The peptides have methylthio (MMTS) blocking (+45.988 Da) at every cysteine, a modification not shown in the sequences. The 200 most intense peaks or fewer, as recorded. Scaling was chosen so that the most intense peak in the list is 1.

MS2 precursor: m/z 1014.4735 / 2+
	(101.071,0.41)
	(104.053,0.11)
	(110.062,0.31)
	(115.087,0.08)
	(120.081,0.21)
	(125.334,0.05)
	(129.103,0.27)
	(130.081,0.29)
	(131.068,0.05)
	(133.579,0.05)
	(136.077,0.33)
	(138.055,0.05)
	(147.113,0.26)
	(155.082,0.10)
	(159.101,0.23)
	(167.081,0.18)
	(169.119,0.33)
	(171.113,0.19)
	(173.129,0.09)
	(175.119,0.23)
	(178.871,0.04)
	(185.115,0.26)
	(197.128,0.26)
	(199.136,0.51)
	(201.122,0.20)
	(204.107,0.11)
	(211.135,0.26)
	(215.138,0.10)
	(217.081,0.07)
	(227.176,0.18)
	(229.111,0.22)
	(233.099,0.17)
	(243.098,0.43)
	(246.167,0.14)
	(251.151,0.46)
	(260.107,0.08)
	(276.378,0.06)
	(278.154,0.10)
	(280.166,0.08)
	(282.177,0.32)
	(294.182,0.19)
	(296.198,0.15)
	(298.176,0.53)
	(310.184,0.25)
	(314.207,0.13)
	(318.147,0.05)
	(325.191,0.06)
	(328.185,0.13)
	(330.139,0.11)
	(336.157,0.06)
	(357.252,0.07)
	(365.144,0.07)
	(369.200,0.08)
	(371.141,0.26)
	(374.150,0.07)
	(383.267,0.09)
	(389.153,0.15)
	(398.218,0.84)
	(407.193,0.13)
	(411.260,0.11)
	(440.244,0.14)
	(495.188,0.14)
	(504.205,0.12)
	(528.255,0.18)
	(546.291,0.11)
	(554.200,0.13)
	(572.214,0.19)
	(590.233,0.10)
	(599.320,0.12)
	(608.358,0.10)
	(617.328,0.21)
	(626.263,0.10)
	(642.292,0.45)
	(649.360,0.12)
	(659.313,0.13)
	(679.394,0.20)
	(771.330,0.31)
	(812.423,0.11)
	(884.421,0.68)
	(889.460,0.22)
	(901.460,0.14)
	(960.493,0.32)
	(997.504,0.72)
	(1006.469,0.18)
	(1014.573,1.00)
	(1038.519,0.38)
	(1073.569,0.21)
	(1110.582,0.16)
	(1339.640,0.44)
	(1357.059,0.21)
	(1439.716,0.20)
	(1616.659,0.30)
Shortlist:
1. EMQNSVDNIILENSYMK (very high, 99%)
Molecular formula: C85H138N22O31S2; Error: -0.8 ppm; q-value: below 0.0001; From protein: Alpha-mannosidase (MAN2A1, A0A8V0Y7C8); Protein positions: 758-774; Species: Gallus gallus; Neutral mass: 2026.932 Da; Order taken from the database: E1-Q3, N4-S5, D7-N8, S14-Y15
Labelled peaks: 997.504 (y8); 884.421 (y7); 642.292 (y5); 1339.640 (y11); 101.071 (imm. Q); 136.077 (imm. Y); 771.330 (y6); 129.103 (y1-H2O); 147.113 (y1); 371.141 (b3-H2O); 572.214 (b5-H2O); 528.255 (y4); 233.099 (a2); 1110.582 (y9); 389.153 (b3); 330.139 (internal-QNS); 104.053 (imm. M); 590.233 (b5); 278.154 (y2); 374.150 (internal-MQN); 365.144 (internal-NSY)

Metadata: The sample was sourced from Gallus gallus. Experimental condition: strain: specific-pathogen-free White Leghorn; material: spleen; time: 4 days post-infection. The digesting enzyme was trypsin. Acquisition was done on Q Exactive.